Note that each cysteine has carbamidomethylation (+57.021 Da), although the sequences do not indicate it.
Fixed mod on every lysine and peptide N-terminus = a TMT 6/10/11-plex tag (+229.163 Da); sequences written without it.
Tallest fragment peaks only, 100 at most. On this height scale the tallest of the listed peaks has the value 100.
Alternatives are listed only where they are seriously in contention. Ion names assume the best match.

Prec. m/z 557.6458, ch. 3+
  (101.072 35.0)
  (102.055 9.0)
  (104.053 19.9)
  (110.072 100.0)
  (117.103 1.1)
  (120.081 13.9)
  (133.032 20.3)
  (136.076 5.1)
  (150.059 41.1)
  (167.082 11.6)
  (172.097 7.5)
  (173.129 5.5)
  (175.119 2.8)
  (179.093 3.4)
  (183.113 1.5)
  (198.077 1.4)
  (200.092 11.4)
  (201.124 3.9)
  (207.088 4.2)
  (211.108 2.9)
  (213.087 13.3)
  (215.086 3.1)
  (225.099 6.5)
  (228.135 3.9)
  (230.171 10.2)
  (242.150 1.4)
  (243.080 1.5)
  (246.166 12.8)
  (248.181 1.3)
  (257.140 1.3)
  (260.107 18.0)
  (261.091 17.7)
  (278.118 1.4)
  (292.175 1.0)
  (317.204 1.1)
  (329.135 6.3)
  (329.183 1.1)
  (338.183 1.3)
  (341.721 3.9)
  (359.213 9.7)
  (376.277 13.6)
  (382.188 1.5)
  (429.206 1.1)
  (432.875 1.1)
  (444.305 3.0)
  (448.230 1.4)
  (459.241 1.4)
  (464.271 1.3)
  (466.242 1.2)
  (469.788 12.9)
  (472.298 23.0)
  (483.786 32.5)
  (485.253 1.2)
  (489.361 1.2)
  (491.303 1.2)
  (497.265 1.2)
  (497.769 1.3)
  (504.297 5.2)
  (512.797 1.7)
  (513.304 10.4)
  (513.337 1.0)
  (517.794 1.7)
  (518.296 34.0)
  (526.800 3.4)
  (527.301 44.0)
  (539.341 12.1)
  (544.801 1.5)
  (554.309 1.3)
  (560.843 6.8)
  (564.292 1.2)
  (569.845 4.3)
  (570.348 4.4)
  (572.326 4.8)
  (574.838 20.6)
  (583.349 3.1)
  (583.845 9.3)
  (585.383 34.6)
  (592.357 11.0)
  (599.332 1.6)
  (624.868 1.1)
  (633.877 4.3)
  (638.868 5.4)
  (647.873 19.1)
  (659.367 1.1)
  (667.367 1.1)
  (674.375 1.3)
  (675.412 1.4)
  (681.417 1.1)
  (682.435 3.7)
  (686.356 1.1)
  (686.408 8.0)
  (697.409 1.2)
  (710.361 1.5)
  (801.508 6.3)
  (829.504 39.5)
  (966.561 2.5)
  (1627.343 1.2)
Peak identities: 150.059: y1, 278.118: y2, 359.213: b1, 472.298: b2, 585.383: b3, 682.435: b4, 829.504: b5, 966.561: b6, 483.786: b6²⁺, 527.301: b7²⁺, 583.845: b8²⁺, 647.873: b9²⁺, 697.409: b10²⁺, 260.107: y2-H2O, 261.091: y2-NH3, 518.296: b7-H2O²⁺, 574.838: b8-H2O²⁺, 638.868: b9-H2O²⁺, 444.305: a2, 801.508: a5, 173.129: internal SL-CO, 183.113: internal SL-H2O, 201.124: internal SL, 207.088: internal HS-H2O, 225.099: internal HS, 228.135: internal QV, 242.150: internal LQ, 329.183: internal SLQ, 338.183: internal HSL, 382.188: internal PFH, 466.242: internal HSLQ, 485.253: internal FHSL, 710.361: internal PFHSLQ, 101.072: immonium Q, 102.055: immonium E, 104.053: immonium M, 110.072: immonium H, 120.081: immonium F, 230.171: cleaved tag
First choice: ELLPFHSLQVQM (99%)
Mods: only the fixed ones
Cleavages seen: 11 of 11
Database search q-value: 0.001
From protein: Myeloid-specific peroxidase (mpx, I3J6I9)
Residues: 358-369
Organism: Oreochromis niloticus
Observed mass: 1669.916 Da
Peptide ends: one end was not made by the enzyme
Residues whose order the peaks leave open: none

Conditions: Sample species: Oreochromis niloticus niloticus. Nile tilapia were infected with a virulent Streptococcus agalactiae strain (HN016) or its attenuated passage-derived strain (YM001), alongside uninfected controls, to study how the pathogen causes acute meningitis. Host tissues were analysed by TMT-labelled quantitative proteomics with high-pH peptide fractionation. Protease: trypsin. Instrument = Q Exactive; fragmentation = HCD.